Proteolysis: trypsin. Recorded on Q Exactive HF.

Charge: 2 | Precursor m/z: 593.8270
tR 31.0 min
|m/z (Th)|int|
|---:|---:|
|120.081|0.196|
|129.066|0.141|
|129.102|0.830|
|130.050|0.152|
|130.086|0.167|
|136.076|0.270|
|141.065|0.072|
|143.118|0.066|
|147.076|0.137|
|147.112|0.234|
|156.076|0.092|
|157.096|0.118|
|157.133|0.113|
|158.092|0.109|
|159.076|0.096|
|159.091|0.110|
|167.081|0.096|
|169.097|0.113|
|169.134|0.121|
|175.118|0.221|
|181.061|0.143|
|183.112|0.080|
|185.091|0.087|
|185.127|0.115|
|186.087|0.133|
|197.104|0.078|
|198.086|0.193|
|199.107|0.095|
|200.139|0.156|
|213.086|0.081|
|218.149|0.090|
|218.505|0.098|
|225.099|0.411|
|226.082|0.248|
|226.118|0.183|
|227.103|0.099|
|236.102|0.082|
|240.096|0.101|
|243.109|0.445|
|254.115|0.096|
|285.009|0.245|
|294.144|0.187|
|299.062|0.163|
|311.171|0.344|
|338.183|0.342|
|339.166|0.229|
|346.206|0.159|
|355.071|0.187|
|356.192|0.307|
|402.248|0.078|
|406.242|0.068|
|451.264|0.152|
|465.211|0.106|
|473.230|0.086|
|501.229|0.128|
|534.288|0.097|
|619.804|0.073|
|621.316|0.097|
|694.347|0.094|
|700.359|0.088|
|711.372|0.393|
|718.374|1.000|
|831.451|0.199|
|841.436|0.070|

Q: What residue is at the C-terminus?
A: Lysine (K)

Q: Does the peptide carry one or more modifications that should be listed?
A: No reportable modification.

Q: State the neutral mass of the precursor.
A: 1185.639 Da, calculated as (m/z − 1.00728) × 2.

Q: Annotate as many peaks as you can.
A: y1 +K = 147.112 | y2 +A = 218.149 | y4 +GA = 346.206 | y6 +ST = 534.288 | y7 +S = 621.316 | y8 +P = 718.374 | y9 +I = 831.451 | b2 +QN = 243.109 | b3 +I = 356.192 | b8 = 841.436 | y1-H2O = 129.102 | y1-NH3 = 130.086 | y2-H2O = 200.139 | y8-H2O = 700.359 | b2-H2O = 225.099 | b2-NH3 = 226.082 | b3-H2O = 338.183 | b3-NH3 = 339.166 | b4-H2O = 451.264 | internal-PSSTGA = 501.229

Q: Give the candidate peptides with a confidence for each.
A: QNIIPSSTGAAK 0.99

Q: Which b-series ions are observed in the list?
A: b2, b3 and b8.